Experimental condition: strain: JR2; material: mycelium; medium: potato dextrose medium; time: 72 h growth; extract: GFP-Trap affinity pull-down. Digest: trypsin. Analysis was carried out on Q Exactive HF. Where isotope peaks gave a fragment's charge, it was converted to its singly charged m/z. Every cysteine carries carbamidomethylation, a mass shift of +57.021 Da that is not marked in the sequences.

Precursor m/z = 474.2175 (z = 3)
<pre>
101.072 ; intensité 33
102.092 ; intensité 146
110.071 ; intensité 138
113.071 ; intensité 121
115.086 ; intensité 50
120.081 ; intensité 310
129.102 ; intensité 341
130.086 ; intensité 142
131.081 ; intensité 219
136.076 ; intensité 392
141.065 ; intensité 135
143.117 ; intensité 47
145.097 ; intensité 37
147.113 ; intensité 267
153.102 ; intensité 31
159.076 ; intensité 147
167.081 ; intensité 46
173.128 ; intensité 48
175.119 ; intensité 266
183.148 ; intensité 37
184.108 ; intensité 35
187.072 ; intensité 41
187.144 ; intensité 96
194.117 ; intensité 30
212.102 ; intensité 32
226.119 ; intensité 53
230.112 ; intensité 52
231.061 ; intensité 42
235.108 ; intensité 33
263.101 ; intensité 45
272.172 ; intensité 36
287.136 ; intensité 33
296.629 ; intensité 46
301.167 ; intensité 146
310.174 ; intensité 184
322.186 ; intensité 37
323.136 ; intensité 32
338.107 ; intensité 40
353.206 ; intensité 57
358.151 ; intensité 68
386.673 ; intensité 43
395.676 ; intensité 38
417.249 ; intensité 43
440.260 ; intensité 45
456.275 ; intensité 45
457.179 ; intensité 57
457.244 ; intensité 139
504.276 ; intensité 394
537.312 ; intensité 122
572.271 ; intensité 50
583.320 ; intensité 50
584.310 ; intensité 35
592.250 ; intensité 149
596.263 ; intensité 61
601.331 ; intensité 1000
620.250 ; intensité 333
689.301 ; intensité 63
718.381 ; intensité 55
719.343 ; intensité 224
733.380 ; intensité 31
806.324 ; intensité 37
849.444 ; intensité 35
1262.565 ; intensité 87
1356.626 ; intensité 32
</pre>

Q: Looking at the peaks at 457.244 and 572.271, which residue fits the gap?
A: Here the gap is 115.027, a match for aspartate (D) with its residue mass of 115.027.

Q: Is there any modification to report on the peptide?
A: None to report.

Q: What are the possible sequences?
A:
  GTADDNKFDFYK (prob. 99%)

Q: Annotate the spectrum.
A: 120.081 = immonium F, 129.102 = y1-H2O, 130.086 = y1-NH3, 131.081 = a2, 136.076 = immonium Y, 141.065 = b2-H2O, 147.113 = y1, 159.076 = b2, 212.102 = b3-H2O, 230.112 = b3, 310.174 = y2, 457.244 = y3, 572.271 = y4, 596.263 = y9²⁺, 719.343 = y5, 1262.565 = y10

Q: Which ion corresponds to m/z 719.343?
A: m/z 719.343 is labelled y5, which refers to the last 5 residues (FDFYK), charge 1+.

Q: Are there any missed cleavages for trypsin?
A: Cleavage did not occur after K7; the total is 1.